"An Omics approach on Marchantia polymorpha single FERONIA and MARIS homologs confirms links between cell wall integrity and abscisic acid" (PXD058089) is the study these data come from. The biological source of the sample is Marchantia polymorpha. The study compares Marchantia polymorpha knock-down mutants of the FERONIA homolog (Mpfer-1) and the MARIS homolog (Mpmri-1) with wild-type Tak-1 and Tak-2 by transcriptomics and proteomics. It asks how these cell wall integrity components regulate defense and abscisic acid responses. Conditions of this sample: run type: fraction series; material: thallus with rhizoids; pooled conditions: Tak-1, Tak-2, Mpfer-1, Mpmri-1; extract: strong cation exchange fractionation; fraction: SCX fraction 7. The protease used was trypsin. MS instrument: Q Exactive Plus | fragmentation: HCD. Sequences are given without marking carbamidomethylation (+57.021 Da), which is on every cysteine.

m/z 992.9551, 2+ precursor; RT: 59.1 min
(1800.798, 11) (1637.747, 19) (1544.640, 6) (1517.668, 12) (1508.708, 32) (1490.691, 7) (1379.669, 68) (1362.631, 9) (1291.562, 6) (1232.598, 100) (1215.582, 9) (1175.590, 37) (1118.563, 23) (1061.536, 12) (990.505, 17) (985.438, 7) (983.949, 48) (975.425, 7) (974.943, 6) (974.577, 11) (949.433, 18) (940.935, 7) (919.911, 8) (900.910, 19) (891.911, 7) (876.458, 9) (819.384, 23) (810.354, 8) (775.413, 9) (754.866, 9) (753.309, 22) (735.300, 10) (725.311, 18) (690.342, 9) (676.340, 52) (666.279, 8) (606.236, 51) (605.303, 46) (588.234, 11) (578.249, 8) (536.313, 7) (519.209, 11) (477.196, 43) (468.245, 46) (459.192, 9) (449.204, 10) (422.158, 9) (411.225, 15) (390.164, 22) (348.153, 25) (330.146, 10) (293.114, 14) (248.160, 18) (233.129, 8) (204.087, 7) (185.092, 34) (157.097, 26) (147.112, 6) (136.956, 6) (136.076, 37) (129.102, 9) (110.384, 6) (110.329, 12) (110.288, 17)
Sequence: SPYEEFGGGANTVAHGYTK
Assignment confidence: confident
PTMs: none
Molecular formula: C88H125N23O30
Theoretical neutral mass: 1983.8963 Da
Share of listed intensity explained: 90%
Measured neutral mass: 1983.896 Da
Order not fixed by the main ion series: none
Explained peaks: 147.11 = y(1), 248.16 = y(2), 411.23 = y(3), 468.25 = y(4), 605.30 = y(5), 676.34 = y(6), 775.41 = y(7), 876.46 = y(8), 990.51 = y(9), 1061.54 = y(10), 1118.56 = y(11), 1175.59 = y(12), 1232.60 = y(13), 1379.67 = y(14), 690.34 = y(14)++, 1508.71 = y(15), 754.87 = y(15)++, 1637.75 = y(16), 819.38 = y(16)++, 1800.80 = y(17), 900.91 = y(17)++, 949.43 = y(18)++, 185.09 = b(2), 348.15 = b(3), 477.20 = b(4), 606.24 = b(5), 753.31 = b(6), 1517.67 = b(15), 919.91 = b(18)++, 129.10 = y(1)-H2O, 1215.58 = y(13)-NH3, 1362.63 = y(14)-NH3, 1490.69 = y(15)-H2O, 891.91 = y(17)-H2O++, 940.94 = y(18)-NH3++, 330.15 = b(3)-H2O, 459.19 = b(4)-H2O, 588.23 = b(5)-H2O, 735.30 = b(6)-H2O, 1291.56 = b(13)-H2O, 157.10 = a(2), 449.20 = a(4), 725.31 = a(6), 983.95 = prec-H2O++, 293.11 = int. YE, 390.16 = int. PYE, 422.16 = int. YEE, 519.21 = int. PYEE, 666.28 = int. PYEEF, 136.08 = imm. Y